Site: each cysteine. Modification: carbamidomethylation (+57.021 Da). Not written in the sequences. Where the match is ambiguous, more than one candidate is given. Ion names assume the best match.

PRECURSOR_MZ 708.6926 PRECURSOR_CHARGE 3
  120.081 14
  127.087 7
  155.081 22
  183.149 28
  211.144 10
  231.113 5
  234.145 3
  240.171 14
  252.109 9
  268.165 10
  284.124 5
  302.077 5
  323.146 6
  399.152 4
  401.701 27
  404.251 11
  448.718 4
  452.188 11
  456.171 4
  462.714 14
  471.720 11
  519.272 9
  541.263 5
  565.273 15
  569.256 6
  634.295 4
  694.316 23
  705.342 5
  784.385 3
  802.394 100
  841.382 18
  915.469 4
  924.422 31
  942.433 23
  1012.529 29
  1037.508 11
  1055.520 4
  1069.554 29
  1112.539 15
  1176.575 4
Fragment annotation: 120.08: F immonium, 127.09: internal-GP-CO, 155.08: internal-GP, 183.15: internal-PI-CO, 211.14: internal-PI, 234.15: y2, 252.11: b2, 268.17: internal-IGP, 284.12: internal-PAD, 323.15: b3, 399.15: internal-PADD, 401.70: y8²⁺, 404.25: y4, 452.19: b4, 456.17: internal-PADDG, 462.71: b8-H2O²⁺, 471.72: b8²⁺, 519.27: y5, 565.27: b5, 569.26: internal-PADDGI, 694.32: b6, 705.34: y7, 784.39: y8-H2O, 802.39: y8, 841.38: b7, 915.47: y9, 924.42: b8-H2O, 942.43: b8, 1012.53: y10, 1037.51: b9-H2O, 1055.52: b9, 1069.55: y11, 1112.54: b10
Suggested sequence: NHAEIEFTIGPIPADDGISK 99%
Theoretical neutral mass: 2123.0535 Da
Precursor error: +1.2 ppm
Intensity explained: 93%
Cleavages seen: 15 of 19
Neutral mass: 2123.056 Da

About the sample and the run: The sample was sourced from Arabidopsis thaliana. Experimental condition: strain: Columbia-0; genotype: wild type. Proteins were digested with trypsin. Peptides were fragmented with HCD and the spectra were recorded on Q Exactive HF.